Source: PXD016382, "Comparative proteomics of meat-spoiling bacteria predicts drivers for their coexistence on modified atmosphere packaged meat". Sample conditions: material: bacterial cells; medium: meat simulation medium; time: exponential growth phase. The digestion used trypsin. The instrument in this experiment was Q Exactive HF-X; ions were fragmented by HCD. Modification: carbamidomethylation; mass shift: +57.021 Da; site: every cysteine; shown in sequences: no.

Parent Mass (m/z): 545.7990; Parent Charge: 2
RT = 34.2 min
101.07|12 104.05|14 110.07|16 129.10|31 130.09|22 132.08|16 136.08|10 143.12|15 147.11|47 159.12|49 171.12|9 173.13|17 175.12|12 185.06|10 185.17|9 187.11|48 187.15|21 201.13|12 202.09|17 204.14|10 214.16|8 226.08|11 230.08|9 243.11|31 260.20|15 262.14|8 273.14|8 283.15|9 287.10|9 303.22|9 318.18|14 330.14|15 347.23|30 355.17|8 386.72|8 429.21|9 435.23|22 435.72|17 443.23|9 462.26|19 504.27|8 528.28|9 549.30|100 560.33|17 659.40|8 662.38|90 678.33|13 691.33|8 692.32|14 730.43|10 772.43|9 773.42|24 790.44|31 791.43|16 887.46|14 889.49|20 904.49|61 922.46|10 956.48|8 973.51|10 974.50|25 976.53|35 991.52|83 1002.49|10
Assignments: 147.11 y1, 260.20 y2, 347.23 y3, 462.26 y4, 549.30 y5, 662.38 y6, 790.44 y7, 904.49 y8, 991.52 y9, 187.11 b2, 429.21 b4, 129.10 y1-H2O, 130.09 y1-NH3, 772.43 y7-H2O, 773.42 y7-NH3, 386.72 y7-H2O 2+, 887.46 y8-NH3, 973.51 y9-H2O, 974.50 y9-NH3, 283.15 b3-H2O, 159.12 a2, 173.13 internal LS-CO, 201.13 internal LS, 202.09 internal SN, 243.11 internal NQ, 330.14 internal SNQ, 443.23 internal SNQL, 101.07 imm Q
Top candidate: VSNQLSDSLK (0.70) or VSNQISDSLK (0.25)
Mass alone cannot separate the I and L versions.